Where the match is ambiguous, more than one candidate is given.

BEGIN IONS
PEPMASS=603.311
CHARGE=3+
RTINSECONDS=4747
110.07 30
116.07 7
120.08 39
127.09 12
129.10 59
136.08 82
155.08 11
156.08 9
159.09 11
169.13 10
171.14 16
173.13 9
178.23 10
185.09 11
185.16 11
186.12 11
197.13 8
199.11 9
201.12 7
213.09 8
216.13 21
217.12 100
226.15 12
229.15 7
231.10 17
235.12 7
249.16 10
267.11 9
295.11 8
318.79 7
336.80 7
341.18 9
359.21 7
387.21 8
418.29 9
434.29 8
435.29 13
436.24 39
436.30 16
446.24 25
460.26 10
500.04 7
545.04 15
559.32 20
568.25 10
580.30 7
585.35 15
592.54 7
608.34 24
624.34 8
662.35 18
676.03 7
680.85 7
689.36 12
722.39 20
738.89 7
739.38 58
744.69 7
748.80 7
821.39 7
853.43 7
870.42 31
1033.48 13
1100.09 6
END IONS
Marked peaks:
* 136.08 = imm. Y
* 185.09 = a2+
* 199.11 = y2-H2O+
* 213.09 = b2+
* 217.12 = y2+
* 341.18 = b3+
* 359.21 = internal KMV
* 446.24 = internal SKMV
* 460.26 = internal ISKM
* 608.34 = b6+
* 662.35 = y6+
* 739.38 = b7+
* 870.42 = b8+
* 1033.48 = b9+
Best hit: DPKGPLMMYISKMVPT (0.99)
Mods: none | Molecular formula: C81H134N18O22S3 | Explained intensity: 39% | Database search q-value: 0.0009 | Residues the ladder does not order: D1-P2, G4-L6, S11-V14, P15-T16

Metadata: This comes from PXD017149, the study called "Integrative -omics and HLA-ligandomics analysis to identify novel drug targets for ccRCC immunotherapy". Taxonomy: Homo sapiens. Experimental condition: material: tumor tissue; clinical group: clear cell renal cell carcinoma; extract: HLA class II peptides (Tü39 and L243 immunoprecipitation). Protease treatment was omitted before the peptides were measured. Fragment spectra were generated by HCD and measured on LTQ Orbitrap.